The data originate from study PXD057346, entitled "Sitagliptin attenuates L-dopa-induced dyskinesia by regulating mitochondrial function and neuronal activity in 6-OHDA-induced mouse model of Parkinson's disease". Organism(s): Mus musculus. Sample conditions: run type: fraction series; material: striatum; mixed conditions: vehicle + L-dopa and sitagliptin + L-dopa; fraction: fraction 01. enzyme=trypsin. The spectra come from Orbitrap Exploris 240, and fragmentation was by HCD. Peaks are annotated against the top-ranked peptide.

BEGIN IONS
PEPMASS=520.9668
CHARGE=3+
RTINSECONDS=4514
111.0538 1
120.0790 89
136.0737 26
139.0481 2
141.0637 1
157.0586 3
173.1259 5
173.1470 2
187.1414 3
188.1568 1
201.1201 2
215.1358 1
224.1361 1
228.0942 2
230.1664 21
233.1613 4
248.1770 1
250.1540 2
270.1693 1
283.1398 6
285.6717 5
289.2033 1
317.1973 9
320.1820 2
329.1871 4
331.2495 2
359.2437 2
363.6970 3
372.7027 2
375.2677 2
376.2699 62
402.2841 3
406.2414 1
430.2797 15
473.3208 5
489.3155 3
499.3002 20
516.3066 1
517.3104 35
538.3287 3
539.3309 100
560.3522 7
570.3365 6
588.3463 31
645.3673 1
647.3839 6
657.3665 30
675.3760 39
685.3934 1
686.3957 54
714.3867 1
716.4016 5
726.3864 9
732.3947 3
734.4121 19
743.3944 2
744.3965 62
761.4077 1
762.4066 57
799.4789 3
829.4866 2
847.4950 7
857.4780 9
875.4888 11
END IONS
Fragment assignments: y1 = 376.27, y2 = 539.33, y2^2+ = 270.17, y3 = 686.40, y4 = 799.48, b1 = 317.20, b2 = 430.28, b3 = 517.31, b4 = 588.35, b5 = 675.38, b6 = 762.41, b7 = 875.49, y1-NH3 = 359.24, b3-H2O = 499.30, b4-H2O = 570.34, b5-H2O = 657.37, b6-H2O = 744.40, b7-H2O = 857.48, a1 = 289.20, a2 = 402.28, a3 = 489.32, a4 = 560.35, a5 = 647.38, a6 = 734.41, a7 = 847.50, int. LS-CO = 173.13, int. LS = 201.12, imm F = 120.08, imm Y = 136.07, whole tag = 230.17
Interpretation: (+229.16)-SLSASSLFYK(+229.16) (very strong, 99%)
Mods: a TMT 6/10/11-plex tag on the N-terminus and a TMT 6/10/11-plex tag on K10; Chemical formula: C67[13C]8H119N13[15N]2O20; Calculated monoisotopic mass: 1559.8965 Da; Error: -11.5 ppm; Cleavages seen: 9 of 9; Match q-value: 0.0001; Protein: Mannosyl-oligosaccharide glucosidase (Mogs, Q80UM7)